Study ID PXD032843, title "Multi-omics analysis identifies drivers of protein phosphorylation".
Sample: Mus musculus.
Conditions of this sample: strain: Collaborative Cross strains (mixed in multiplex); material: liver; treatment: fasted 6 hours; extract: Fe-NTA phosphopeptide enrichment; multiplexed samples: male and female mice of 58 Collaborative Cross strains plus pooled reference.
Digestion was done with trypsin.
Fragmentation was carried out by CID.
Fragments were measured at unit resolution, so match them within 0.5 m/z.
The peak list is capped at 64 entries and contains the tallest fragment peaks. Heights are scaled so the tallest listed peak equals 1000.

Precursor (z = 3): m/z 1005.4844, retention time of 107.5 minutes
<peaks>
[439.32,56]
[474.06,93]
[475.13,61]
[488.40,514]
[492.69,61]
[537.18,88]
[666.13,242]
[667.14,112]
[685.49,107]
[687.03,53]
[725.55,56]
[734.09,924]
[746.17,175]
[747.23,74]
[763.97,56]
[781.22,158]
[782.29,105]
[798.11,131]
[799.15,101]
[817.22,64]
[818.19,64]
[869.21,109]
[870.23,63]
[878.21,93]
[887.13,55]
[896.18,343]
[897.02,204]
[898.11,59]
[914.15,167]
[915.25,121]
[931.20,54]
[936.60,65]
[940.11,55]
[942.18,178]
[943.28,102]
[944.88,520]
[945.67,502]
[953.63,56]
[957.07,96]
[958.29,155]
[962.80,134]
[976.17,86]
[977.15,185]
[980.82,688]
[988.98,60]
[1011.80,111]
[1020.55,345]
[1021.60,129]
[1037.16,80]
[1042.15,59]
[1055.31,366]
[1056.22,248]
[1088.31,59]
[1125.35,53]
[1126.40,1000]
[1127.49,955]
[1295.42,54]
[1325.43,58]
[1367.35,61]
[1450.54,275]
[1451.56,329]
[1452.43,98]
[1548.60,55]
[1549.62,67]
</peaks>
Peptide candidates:
#1 (+229.16)-AGSGEDPVLAPSGT(+79.97)PPPSIPPDETFGGR [0.55]
#2 (+229.16)-AGSGEDPVLAPS(+79.97)GTPPPSIPPDETFGGR [0.40]
Source protein: Proline-, glutamic acid- and leucine-rich protein 1 (Pelp1, Q9DBD5)
Residues: 738-765
Neutral mass: 3013.431 Da
Assigned peaks under the best match:
b10+: 1126.40
y14++: 734.09
y19++: 980.82
y18++: 944.88
y9++: 488.40
b9+: 1055.31
b19++: 1020.55
y17++: 896.18
b14-H3PO4+: 1450.54
b9+ isotope: 1056.22
y6+: 666.13
b8+: 942.18
b6+: 746.17
y7+: 781.22
y9-NH3+: 958.29
y6+ isotope: 667.14
b19-H2O++ or b19-NH3++: 1011.80
b8+ isotope: 943.28
y8+: 878.21
y5+: 537.18
y20++: 1037.16
b6+ isotope: 747.23
y15-H3PO4+: 1549.62
y10+: 1088.31
b14+: 1548.60
y19-H3PO4++: 931.20